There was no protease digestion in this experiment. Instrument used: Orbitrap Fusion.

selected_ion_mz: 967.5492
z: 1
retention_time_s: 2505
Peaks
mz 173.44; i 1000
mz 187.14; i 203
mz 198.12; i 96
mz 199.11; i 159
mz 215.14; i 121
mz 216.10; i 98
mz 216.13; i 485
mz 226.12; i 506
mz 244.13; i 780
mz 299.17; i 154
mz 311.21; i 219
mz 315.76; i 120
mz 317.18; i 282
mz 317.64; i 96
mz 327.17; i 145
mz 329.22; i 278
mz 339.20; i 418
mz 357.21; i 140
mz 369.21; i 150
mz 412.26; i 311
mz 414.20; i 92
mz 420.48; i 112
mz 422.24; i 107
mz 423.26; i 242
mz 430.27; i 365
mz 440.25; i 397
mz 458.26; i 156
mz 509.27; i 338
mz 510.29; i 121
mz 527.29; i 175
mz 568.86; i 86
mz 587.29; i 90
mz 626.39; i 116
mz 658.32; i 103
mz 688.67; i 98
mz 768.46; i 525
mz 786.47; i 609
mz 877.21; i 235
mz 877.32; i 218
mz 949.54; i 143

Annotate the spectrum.
423.26 y3, 510.29 y4, 244.13 b3, 357.21 b4, 458.26 b5, 786.47 b8, 339.20 b4-H2O, 440.25 b5-H2O, 527.29 b6-H2O, 768.46 b8-H2O, 216.13 a3, 329.22 a4, 430.27 a5, 949.54 parent-H2O, 187.14 internal TL-CO, 215.14 internal TL, 299.17 internal TSK-H2O, 317.18 internal TSK

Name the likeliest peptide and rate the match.
AATLTSKLY
Est. probability: 0.99